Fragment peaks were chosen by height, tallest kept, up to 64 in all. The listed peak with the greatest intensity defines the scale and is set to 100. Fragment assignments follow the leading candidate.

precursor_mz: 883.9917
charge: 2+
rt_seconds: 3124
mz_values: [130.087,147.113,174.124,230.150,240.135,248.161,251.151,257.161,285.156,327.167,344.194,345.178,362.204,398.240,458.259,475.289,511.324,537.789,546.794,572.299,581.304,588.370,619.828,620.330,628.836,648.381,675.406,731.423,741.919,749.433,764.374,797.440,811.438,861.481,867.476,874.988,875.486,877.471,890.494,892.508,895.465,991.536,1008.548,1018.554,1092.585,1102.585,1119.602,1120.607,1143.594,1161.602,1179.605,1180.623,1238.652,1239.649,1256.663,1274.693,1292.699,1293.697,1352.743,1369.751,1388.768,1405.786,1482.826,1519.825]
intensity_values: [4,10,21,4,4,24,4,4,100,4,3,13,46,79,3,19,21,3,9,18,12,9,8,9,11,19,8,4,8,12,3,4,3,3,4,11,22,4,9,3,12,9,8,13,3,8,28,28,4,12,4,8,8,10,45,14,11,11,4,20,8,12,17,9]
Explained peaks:
130.087: y1-NH3
147.113: y1
230.150: y2-H2O
248.161: y2
251.151: int LH
257.161: a2
285.156: b2
344.194: y3-H2O
345.178: y3-NH3
362.204: y3
398.240: b3
458.259: y4-NH3
475.289: y4
511.324: b4
537.789: b9-H2O²⁺
546.794: b9²⁺
581.304: b10-H2O²⁺
588.370: y5
619.828: y11-H2O²⁺
620.330: y11-H2O²⁺ 13C
628.836: y11²⁺
648.381: b5
675.406: y6
731.423: b6-H2O
741.919: y13²⁺
749.433: b6
797.440: y14-NH3²⁺
874.988: p-H2O²⁺
875.486: p-NH3²⁺
890.494: y8
991.536: b8
1018.554: y9
1092.585: b9
1102.585: y10-NH3
1119.602: y10
1120.607: y10 13C
1161.602: b10-H2O
1179.605: b10
1238.652: y11-H2O
1239.649: y11-H2O 13C
1256.663: y11
1274.693: b11-H2O
1292.699: b11
1293.697: b11 13C
1369.751: y12
1388.768: b12-NH3
1405.786: b12
1482.826: y13
1519.825: b13
Interpretation: [+57.0215]-VQLLHTQNTSLINTK
ID confidence: medium, 70%
Close rivals: other, very low, 30%
Measured neutral mass: 1765.969 Da

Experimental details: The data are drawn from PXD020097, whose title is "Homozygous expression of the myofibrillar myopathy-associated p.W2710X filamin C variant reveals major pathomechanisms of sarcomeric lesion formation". The origin of the sample is Mus musculus. Protease for the digest: trypsin. Instrument | Q Exactive.